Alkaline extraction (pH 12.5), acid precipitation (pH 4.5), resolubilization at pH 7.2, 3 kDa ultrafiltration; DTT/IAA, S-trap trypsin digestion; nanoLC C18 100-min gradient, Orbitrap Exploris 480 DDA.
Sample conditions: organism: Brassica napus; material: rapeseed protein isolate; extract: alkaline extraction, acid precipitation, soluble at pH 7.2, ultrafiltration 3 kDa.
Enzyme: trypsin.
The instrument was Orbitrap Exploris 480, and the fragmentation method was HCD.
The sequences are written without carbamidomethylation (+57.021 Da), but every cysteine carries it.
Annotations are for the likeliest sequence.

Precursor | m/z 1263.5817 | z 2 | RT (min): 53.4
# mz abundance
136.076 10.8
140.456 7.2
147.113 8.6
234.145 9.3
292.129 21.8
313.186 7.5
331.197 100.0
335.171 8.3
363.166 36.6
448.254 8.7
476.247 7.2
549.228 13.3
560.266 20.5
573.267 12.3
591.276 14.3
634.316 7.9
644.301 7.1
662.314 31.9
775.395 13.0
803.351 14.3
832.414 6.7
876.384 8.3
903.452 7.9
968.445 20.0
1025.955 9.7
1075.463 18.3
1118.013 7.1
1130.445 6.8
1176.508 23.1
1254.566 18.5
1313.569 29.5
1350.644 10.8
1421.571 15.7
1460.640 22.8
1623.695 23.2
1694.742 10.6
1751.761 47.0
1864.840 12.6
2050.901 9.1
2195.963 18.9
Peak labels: y1 +K at 147.11, y2 +S at 234.15, y3 +P at 331.20, y6 +GGD at 560.27, y9 +GGE at 803.35, y12 +GSQ at 1075.46, y13 +T at 1176.51, y14 +H at 1313.57, y15 +F at 1460.64, y16 +Y at 1623.70, y17 +A at 1694.74, y18 +G at 1751.76, y18++ at 876.38, y19 +I at 1864.84, y20++ +A at 968.45, y21 +D at 2050.90, y21++ at 1025.96, y23++ +AI at 1118.01, b3 +AGY at 292.13, b4 +A at 363.17, b5 +I at 476.25, b6 +D at 591.28, b7 +A at 662.31, b8 +I at 775.40, b9 +G at 832.41, b10 +A at 903.45, b13 +YFH at 1350.64, b23 at 2195.96, y3-H2O at 313.19, b6-H2O at 573.27, b7-H2O at 644.30, a4 at 335.17, a5 at 448.25, a7 at 634.32, precursor-H2O++ at 1254.57, Y immonium at 136.08
Call: AGYAIDAIGAYFHTGSQGGEGGDPSK (confidence 0.99)
Modified residues: none
Elemental formula: C110H160N30O39
Calculated monoisotopic mass: 2525.1459 Da
Precursor error: +1.2 ppm
Share of listed intensity explained: 94%
Bond coverage: 17 of 25
Measured neutral mass: 2525.149 Da
Order taken from the database: A1-Y3, G15-Q17, G18-E20, G21-D23